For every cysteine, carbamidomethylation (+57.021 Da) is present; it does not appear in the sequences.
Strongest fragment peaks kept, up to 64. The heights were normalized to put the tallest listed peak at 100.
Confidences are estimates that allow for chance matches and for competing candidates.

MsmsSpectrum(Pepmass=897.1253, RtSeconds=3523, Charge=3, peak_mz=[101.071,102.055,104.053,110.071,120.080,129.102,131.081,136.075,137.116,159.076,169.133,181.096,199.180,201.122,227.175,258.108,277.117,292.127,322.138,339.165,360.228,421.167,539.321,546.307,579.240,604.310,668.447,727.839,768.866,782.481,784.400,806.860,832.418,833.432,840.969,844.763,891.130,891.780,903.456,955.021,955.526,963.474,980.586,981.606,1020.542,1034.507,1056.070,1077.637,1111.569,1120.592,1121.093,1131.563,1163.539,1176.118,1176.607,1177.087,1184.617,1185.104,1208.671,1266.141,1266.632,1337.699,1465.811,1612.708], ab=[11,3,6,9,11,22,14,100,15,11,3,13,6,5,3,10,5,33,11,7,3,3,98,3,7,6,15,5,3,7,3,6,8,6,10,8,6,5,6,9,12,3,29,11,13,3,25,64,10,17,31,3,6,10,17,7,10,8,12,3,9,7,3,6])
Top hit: SAYQEAMDISKKEMPPTNPIRLGL
How sure: high
Molecular formula: C117H193N31O37S2
Mass error: -2.8 ppm
Intensity explained: 74%
Source protein: 14-3-3 protein sigma (SFN, P31947)
Location: 149-172
Peak assignments:
101.071,immonium Q
102.055,immonium E
104.053,immonium M
131.081,a2
136.075,immonium Y
159.076,b2
201.122,internal IS
258.108,internal QE
292.127,internal YQ
322.138,b3
421.167,internal YQE
539.321,y10²⁺
579.240,b5
668.447,y6
782.481,y7
806.860,b14²⁺
840.969,y15²⁺
891.130,prec-H2O³⁺
955.021,y17²⁺
955.526,y17²⁺ isotope
980.586,y9
1020.542,y18²⁺
1056.070,y19²⁺
1077.637,y10
1111.569,y20-H2O²⁺
1120.592,y20²⁺
1121.093,y20²⁺ isotope
1176.118,y21-NH3²⁺
1184.617,y21²⁺
1208.671,y11
1266.141,y22²⁺
1337.699,y12
1465.811,y13
1612.708,b14

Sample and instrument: The sample analysed here came from Homo sapiens. Sample details: material: cell lysate; method: SILAC, Q Exactive; silac pair: MCF-10A vs MCF-7. Fragmentation: HCD.